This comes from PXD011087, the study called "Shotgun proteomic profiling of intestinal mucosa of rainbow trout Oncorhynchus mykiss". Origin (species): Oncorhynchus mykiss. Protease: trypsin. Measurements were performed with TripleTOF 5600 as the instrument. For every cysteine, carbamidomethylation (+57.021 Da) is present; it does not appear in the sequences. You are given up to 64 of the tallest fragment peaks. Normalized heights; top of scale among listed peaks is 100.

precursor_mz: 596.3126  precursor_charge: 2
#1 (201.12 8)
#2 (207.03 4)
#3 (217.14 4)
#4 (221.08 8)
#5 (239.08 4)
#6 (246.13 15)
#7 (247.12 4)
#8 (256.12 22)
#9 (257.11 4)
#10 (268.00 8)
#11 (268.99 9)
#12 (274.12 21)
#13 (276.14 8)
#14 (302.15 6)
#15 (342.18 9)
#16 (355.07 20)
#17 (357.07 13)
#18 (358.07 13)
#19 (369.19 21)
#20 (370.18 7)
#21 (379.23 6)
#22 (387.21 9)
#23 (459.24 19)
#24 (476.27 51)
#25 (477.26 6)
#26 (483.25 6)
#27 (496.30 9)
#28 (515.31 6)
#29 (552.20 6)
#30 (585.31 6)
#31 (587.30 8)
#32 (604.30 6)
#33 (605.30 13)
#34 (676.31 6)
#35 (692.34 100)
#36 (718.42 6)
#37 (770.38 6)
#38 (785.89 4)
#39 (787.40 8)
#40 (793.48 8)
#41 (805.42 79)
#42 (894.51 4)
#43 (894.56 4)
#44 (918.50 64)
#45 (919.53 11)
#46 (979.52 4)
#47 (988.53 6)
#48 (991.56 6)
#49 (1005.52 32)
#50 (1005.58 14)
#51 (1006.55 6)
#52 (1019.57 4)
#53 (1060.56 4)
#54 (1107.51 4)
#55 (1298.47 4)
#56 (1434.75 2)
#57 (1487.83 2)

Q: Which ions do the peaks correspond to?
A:
* 476.27 = y4
* 605.30 = y5 +E
* 692.34 = y6 +S
* 805.42 = y7 +L
* 918.50 = y8 +L
* 1005.52 = y9 +S
* 274.12 = b2 +WS
* 459.24 = y4-NH3
* 787.40 = y7-H2O
* 369.19 = b3-H2O
* 246.13 = a2
* 587.30 = prec-H2O²⁺
* 201.12 = int SL
* 302.15 = int PFG

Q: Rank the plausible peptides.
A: WSLLSEPFGR [99%]

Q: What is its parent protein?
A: Fascin (A0A8C7RV95), residues 109 to 118 (other genes whose proteins hold it: 1).

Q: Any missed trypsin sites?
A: No.

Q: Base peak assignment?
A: It is y6 at m/z 692.34: the last 6 residues (SEPFGR), charge 1+.